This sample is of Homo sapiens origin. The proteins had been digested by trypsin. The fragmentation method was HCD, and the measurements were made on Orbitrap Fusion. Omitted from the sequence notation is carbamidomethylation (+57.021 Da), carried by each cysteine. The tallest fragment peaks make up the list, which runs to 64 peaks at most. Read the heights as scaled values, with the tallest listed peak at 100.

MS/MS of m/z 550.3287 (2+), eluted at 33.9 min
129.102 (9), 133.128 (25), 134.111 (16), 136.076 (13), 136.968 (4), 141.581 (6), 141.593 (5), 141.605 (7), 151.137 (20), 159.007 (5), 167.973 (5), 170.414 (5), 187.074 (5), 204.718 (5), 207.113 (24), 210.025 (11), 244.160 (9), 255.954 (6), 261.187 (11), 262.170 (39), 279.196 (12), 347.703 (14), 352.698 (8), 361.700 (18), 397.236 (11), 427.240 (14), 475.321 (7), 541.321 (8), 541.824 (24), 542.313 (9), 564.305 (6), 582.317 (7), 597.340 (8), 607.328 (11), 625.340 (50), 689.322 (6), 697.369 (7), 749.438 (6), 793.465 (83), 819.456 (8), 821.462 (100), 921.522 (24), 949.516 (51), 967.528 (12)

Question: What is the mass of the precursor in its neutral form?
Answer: From (m/z − 1.00728) × 2 we get 1098.643 Da.

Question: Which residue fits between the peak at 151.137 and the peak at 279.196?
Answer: The gap amounts to 128.059; the matching residue is glutamine (Q) at residue mass 128.059.

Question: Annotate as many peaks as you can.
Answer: 151.14 (y1 +K(+4.03)) | 279.20 (y2 +Q) | 475.32 (y4 +PV) | 427.24 (b3 +YTR(+6.02)) | 625.34 (b5 +PT) | 361.70 (b6++ +P) | 821.46 (b7 +V) | 949.52 (b8 +Q) | 133.13 (y1-H2O) | 134.11 (y1-NH3) | 261.19 (y2-H2O) | 262.17 (y2-NH3) | 607.33 (b5-H2O) | 352.70 (b6-H2O++) | 793.47 (a7) | 921.52 (a8) | 541.32 (precursor-H2O++) | 136.08 (immonium Y)

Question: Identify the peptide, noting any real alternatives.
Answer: YTR(+6.02)PTPVQK(+4.03)
Confidence: 99%
Competing matches: none

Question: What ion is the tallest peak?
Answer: The m/z 821.462 peak is b7, meaning the first 7 residues (YTRPTPV), charge 1+.